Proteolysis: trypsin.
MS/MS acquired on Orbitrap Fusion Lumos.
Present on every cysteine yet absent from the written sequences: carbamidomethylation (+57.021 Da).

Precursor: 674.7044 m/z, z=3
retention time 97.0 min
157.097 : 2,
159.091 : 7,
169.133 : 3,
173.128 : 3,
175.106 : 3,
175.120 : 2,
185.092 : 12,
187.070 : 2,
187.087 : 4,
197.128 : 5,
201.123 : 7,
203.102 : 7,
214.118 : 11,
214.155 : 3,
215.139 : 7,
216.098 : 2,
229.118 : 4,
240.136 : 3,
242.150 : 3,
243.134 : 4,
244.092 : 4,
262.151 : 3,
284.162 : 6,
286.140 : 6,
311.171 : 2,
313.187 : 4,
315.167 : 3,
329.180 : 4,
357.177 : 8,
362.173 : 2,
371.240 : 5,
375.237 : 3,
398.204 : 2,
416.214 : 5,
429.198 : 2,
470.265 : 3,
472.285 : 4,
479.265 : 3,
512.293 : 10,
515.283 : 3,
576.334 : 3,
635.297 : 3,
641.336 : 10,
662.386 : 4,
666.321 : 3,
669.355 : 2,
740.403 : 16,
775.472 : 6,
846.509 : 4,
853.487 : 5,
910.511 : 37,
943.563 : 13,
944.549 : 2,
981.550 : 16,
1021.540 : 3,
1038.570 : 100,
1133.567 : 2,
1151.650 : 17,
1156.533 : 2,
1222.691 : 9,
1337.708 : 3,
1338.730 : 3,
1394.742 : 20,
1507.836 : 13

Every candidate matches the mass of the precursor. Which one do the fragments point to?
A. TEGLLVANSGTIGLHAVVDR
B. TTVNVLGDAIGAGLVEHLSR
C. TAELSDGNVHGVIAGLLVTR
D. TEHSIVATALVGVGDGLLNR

It's B: TTVNVLGDAIGAGLVEHLSR.

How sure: 0.99
Ion assignments: 173.128 -> int. TV-28, 175.106 -> a2, 175.120 -> y1, 185.092 -> b2-18, 187.070 -> int. DA, 201.123 -> int. TV, 203.102 -> b2, 214.118 -> int. VN, 229.118 -> int. VE, 242.150 -> int. AIG, 244.092 -> int. GDA, 262.151 -> y2, 284.162 -> b3-18, 286.140 -> int. LGD, 313.187 -> int. VNV, 315.167 -> int. TVN, 357.177 -> int. LGDA, 375.237 -> y3, 398.204 -> b4-18, 416.214 -> b4, 479.265 -> int. LVEH, 512.293 -> y4, 515.283 -> b5, 576.334 -> y11^2+, 641.336 -> y5, 669.355 -> y13^2+, 740.403 -> y6, 853.487 -> y7, 910.511 -> y8, 981.550 -> y9, 1021.540 -> y10-17, 1038.570 -> y10, 1151.650 -> y11, 1222.691 -> y12, 1337.708 -> y13, 1394.742 -> y14, 1507.836 -> y15